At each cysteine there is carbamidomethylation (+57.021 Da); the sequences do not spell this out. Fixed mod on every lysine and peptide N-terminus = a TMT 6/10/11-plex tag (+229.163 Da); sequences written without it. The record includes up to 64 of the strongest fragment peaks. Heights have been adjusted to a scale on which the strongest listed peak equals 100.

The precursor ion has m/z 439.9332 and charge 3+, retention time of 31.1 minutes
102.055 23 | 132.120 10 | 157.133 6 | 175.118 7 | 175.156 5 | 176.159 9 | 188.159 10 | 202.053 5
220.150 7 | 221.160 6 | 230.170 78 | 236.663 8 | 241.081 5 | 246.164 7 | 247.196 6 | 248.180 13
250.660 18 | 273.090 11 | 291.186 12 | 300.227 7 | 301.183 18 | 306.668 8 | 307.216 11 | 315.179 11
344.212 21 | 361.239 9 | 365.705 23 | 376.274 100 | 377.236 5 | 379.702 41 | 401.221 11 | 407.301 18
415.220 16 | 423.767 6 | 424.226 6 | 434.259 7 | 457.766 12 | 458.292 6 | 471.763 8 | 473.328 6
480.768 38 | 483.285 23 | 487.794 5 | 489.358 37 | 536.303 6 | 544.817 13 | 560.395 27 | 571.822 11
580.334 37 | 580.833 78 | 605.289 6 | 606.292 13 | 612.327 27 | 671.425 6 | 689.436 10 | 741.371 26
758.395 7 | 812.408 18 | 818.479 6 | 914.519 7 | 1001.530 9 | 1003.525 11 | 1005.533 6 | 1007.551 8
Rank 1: NREEAIK
Reliability: near certain
PTMs: only the fixed ones
Mass error: -3.0 ppm
Intensity explained: 51%
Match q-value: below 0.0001
From protein: Myosin-9 (Myh9, Q8VDD5)
Taxon: Mus musculus
Observed mass: 1316.778 Da
Marked peaks: {"102.06": "imm. E", "230.17": "whole tag", "250.66": "b(2)²⁺", "306.67": "b(3)-NH3²⁺", "315.18": "b(3)²⁺", "344.21": "b(1)", "376.27": "y(1)", "379.70": "b(4)²⁺", "415.22": "b(5)²⁺", "434.26": "precursor-NH3³⁺", "471.76": "b(6)²⁺", "483.29": "b(2)-NH3", "487.79": "y(6)²⁺", "489.36": "y(2)", "560.40": "y(3)", "612.33": "b(3)-NH3", "671.43": "y(4)-H2O", "689.44": "y(4)", "741.37": "b(4)-NH3", "758.40": "b(4)", "812.41": "b(5)-NH3", "818.48": "y(5)"}

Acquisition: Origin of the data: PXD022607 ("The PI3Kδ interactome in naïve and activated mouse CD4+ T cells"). Organism: Mus musculus. Sample conditions: material: CD4+ T cell blasts; extract: streptavidin affinity purification; mixed: p110δ-AviTag vs control pull-down, unstimulated vs TCR-stimulated. The proteins had been digested by trypsin. How were the spectra acquired? On Q Exactive Plus, using HCD.